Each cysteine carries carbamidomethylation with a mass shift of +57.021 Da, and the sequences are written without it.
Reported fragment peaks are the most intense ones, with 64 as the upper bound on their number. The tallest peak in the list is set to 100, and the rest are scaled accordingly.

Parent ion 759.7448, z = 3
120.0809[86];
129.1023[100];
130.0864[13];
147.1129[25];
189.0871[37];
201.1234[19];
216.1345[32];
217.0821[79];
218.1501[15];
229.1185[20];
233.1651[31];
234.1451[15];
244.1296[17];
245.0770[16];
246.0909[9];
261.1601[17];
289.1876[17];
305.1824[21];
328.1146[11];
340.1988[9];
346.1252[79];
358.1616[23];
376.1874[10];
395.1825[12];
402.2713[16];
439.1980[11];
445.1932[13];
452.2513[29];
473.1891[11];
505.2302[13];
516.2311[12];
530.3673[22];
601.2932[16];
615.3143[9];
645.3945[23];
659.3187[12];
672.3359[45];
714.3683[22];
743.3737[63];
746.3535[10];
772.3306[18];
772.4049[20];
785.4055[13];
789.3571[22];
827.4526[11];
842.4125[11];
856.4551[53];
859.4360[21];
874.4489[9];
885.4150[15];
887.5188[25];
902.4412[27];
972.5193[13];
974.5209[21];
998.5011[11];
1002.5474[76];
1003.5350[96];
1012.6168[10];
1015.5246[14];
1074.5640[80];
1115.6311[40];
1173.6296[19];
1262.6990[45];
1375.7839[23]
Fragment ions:
147.11  y1 +K
218.15  y2 +A
289.19  y3 +A
402.27  y4 +I
530.37  y5 +K
645.39  y6 +D
887.52  y8 +EI
1002.55  y9 +D
1115.63  y10 +I
1262.70  y11 +F
1375.78  y12 +I
129.10  y1-H2O
130.09  y1-NH3
201.12  y2-NH3
216.13  internal DK-CO
217.08  internal EN[+0.9840]-CO
229.12  internal VE
233.17  internal IF-CO
244.13  internal DK
245.08  internal EN[+0.9840]
261.16  internal IF
358.16  internal IDE
376.19  internal FID
473.19  internal DEID
505.23  internal FIDE
120.08  immonium F
1003.54  y9 13C
Best hit: [+42.0106]-SKVEN[+0.9840]MGIIFIDEIDKIAAK
Confidence in the match: 0.98
Modified residues: acetylation on the N-terminus and deamidation on N5
Theoretical neutral mass: 2276.1974 Da
Share of listed intensity explained: 52%
Bonds covered: 11 of 19

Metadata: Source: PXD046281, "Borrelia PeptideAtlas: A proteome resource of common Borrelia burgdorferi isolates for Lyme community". Biological source: Borreliella burgdorferi. Experimental condition: run type: fraction series; strain: B31-5A4; extract: total proteome, high pH reversed-phase fractionation; fraction: fraction 6.